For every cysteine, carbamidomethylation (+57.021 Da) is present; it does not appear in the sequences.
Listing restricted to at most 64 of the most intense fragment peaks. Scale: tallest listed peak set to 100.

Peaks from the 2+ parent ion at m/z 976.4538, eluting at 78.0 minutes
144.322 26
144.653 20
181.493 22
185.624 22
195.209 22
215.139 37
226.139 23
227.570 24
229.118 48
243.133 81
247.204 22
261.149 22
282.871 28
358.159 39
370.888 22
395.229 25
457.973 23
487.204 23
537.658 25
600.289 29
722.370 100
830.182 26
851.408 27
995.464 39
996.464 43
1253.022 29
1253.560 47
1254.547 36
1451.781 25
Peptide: LEVEEVEEGSEPTEFTK (prob. 0.90)
Mass error: -0.8 ppm
Cleavages seen: 7 of 16
Species: Sparus aurata
Ions assigned: 215.139 a2; 229.118 int(EV); 243.133 b2; 358.159 int(EVE); 395.229 y3; 487.204 int(EVEE); 600.289 b5; 722.370 y6; 851.408 y7; 995.464 y9; 996.464 b9-18; 1253.560 y11

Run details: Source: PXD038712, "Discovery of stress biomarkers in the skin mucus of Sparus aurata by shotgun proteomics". Material from Sparus aurata was analysed. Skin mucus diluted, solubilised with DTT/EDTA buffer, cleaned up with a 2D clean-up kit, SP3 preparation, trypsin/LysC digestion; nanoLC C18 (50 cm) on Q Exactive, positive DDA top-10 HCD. Experimental condition: material: skin mucus; treatment: hypoxia. Digestion protease: trypsin. Data were collected on Q Exactive.